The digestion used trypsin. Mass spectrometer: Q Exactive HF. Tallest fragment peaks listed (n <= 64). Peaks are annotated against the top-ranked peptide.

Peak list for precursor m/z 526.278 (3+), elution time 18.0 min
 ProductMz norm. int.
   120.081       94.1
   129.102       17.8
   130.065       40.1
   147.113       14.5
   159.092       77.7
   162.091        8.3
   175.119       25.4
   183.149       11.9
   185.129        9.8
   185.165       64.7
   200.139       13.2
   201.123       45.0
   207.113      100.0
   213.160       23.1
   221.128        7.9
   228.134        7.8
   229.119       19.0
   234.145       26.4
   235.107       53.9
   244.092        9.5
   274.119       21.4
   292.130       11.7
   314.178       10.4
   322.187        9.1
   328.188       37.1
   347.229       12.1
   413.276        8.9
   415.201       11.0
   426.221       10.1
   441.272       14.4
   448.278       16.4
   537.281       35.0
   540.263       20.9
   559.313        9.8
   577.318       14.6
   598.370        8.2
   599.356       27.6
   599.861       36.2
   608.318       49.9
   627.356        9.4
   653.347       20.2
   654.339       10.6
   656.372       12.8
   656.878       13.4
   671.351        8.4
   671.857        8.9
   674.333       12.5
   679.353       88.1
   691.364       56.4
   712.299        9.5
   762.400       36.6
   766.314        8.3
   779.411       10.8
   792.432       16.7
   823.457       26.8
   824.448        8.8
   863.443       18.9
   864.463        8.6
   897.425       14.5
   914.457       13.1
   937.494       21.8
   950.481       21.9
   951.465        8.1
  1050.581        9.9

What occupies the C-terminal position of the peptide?
K, lysine.

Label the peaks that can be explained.
mz,ion
129.10,y1-H2O
147.11,y1
159.09,imm(W)
185.17,a2
213.16,b2
234.15,y2
328.19,b3
347.23,y3
413.28,a4
415.20,int DIW
441.27,b4
448.28,y4
559.31,y5-H2O
577.32,y5
599.36,a5
627.36,b5
674.33,y6-NH3
691.36,y6
762.40,y7
863.44,y8
950.48,y9

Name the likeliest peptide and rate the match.
VIDIWSTANETLSK
Probability: 99%

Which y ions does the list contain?
y1, y2, y3, y4, y5, y6, y7, y8 and y9.

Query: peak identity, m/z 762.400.
m/z 762.400 represents y7, namely the last 7 residues (ANETLSK), charge 1+.